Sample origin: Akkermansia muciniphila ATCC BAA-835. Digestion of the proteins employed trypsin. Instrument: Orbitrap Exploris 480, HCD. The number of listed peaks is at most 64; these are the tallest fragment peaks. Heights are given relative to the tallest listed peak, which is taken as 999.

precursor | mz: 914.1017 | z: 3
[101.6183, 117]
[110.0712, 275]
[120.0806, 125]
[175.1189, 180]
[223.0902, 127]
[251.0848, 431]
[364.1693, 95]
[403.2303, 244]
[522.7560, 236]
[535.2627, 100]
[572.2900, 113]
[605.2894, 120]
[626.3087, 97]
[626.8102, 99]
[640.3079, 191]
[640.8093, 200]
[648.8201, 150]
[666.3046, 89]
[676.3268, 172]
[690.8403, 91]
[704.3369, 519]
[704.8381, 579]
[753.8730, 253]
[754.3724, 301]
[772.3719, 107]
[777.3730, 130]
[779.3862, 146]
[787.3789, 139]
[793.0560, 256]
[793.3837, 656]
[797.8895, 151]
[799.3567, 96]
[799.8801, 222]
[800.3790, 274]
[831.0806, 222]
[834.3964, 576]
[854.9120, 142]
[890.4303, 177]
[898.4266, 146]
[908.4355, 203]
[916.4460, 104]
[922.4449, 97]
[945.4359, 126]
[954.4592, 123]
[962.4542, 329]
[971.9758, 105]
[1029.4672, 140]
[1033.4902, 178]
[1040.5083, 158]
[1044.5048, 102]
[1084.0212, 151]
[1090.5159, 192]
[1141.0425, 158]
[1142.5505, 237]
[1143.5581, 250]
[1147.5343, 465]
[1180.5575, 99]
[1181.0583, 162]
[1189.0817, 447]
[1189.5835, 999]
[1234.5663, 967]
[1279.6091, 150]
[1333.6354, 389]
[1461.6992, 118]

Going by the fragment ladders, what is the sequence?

Precursor at m/z 914.1017 and 3+, hence neutral mass 2739.283 Da.

Reading the y ions from the C-terminus, with water plus a proton (19.018) as the start:
y1 175.1189: +156.1011 = R
y3 403.2303: +228.1114 = a gap consistent with D + L/I, or E + V, or M + P
y5 605.2894: +202.0591 = a gap consistent with A + M, or C + V, or D + S
y6 676.3268: +71.0374 = A
y7 777.3730: +101.0462 = T
y8 834.3964: +57.0234 = G
y9 962.4542: +128.0578 = Q
y10 1033.4902: +71.0360 = A
y11 1090.5159: +57.0257 = G
y12 1147.5343: +57.0184 = G
y13 1234.5663: +87.0320 = S
y14 1333.6354: +99.0691 = V
y15 1461.6992: +128.0638 = Q
Delta (MH+ - last y): 1278.59 = a gap of unknown composition

With a proton (1.007) as the starting point, the b ladder from the N-terminus reads:
b2 251.0848: +250.0775 = a gap consistent with C + F, or S + Y
b3 364.1693: +113.0845 = L/I
b? 799.3567: +435.1874 = a gap of unknown composition
b? 898.4266: +99.0699 = V
b? 1029.4672: +131.0406 = M
b? 1142.5505: +113.0833 = L/I
b? 1279.6091: +137.0586 = H

That gives [gap 250.0775]L[gap 435.1874]VMLHQVSGGAQGTA[gap 202.0591][gap 228.1114]R; these steps do not settle the rest. I and L are not distinguished.

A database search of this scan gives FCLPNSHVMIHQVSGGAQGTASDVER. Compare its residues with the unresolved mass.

Gap 250.0775 -> FC (250.078)
Gap 435.1874 -> PNSH (435.187)
Gap 202.0591 -> SD (202.059)
Gap 228.1114 -> VE (228.111)
The whole peptide comes to 2739.286 Da, against 2739.283 measured.

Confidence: confident
Peak identities:
* 175.1189 = y1
* 403.2303 = y3
* 605.2894 = y5
* 676.3268 = y6
* 777.3730 = y7
* 834.3964 = y8
* 962.4542 = y9
* 1033.4902 = y10
* 1090.5159 = y11
* 1147.5343 = y12
* 1234.5663 = y13
* 1333.6354 = y14
* 1461.6992 = y15
* 799.8801 = y16^2+
* 251.0848 = b2
* 364.1693 = b3
* 799.3567 = b7
* 898.4266 = b8
* 1029.4672 = b9
* 1142.5505 = b10
* 1279.6091 = b11
* 640.3079 = b11^2+
* 704.3369 = b12^2+
* 753.8730 = b13^2+
* 945.4359 = y9-17
* 1180.5575 = y23-17^2+
* 223.0902 = a2
* 908.4355 = parent-17^3+
* 535.2627 = internal-PNSHV
* 666.3046 = internal-PNSHVM
* 110.0712 = imm. H
* 120.0806 = imm. F
* 640.8093 = b11^2+ iso1
* 704.8381 = b12^2+ iso1
* 754.3724 = b13^2+ iso1
* 800.3790 = y16^2+ iso1
* 1143.5581 = b10 iso1
* 1181.0583 = y23-17^2+ iso1